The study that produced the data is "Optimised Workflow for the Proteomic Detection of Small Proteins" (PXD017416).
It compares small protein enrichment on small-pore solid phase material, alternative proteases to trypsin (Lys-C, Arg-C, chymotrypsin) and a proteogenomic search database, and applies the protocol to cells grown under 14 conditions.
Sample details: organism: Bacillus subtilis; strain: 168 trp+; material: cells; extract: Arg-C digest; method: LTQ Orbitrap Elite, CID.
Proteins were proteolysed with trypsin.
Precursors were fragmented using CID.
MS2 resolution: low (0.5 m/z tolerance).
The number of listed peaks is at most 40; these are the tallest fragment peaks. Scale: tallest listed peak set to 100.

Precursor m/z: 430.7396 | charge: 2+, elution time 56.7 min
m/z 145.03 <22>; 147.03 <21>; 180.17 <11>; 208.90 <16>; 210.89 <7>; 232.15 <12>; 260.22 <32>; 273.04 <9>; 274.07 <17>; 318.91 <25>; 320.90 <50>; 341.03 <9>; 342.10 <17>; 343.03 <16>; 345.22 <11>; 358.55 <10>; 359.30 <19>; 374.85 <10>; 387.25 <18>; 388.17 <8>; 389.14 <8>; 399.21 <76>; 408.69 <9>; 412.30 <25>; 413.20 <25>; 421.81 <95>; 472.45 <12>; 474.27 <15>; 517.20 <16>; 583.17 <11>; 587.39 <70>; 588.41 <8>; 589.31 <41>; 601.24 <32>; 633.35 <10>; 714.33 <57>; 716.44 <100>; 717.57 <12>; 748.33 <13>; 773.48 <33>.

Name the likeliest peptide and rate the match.
SGVDIEIK (confidence 99%)

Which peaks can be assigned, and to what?
| m/z | ion |
|---|---|
| 147.03 | y1+ |
| 260.22 | y2+ |
| 389.14 | y3+ |
| 716.44 | y6+ |
| 773.48 | y7+ |
| 387.25 | y7++ |
| 145.03 | b2+ |
| 601.24 | b6+ |
| 714.33 | b7+ |
| 583.17 | b6-H2O+ |
| 421.81 | parent-H2O++ |
| 717.57 | y6+ 13C |